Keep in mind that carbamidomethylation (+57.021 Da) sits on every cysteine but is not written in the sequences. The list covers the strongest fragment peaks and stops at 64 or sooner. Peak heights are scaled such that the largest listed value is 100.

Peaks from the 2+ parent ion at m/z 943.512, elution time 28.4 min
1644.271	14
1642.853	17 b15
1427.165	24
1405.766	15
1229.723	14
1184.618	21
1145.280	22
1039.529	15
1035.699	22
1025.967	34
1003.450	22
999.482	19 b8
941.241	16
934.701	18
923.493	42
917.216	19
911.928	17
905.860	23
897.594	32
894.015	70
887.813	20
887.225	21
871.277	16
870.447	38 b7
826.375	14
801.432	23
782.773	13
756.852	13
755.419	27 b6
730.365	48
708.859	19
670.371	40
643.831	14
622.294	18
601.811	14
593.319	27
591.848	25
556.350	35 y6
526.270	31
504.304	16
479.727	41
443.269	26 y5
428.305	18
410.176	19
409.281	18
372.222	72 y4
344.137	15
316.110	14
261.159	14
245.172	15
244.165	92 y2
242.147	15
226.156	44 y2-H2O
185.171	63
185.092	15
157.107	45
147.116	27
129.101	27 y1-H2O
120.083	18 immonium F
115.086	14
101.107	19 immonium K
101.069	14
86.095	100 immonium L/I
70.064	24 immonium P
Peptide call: RWGLEIDEALFLAGAPK 90%
Modifications: none
Calculated monoisotopic mass: 1885.0098 Da
Matched intensity: 33%
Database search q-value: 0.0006
From protein: 5'-nucleotidase, cytosolic IB (NT5C1B, F7AJ59)
Protein positions: 549-565

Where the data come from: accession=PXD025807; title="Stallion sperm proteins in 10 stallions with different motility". Sampled organism(s): Equus caballus. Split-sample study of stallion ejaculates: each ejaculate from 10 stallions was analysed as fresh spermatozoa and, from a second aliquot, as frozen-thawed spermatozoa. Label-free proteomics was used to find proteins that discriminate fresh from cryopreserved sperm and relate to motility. The sample: material: spermatozoa; method: reversed-phase UHPLC, positive ESI, Q-TOF, auto MS/MS, label-free. Protease: trypsin. For these spectra the fragmentation method was CID.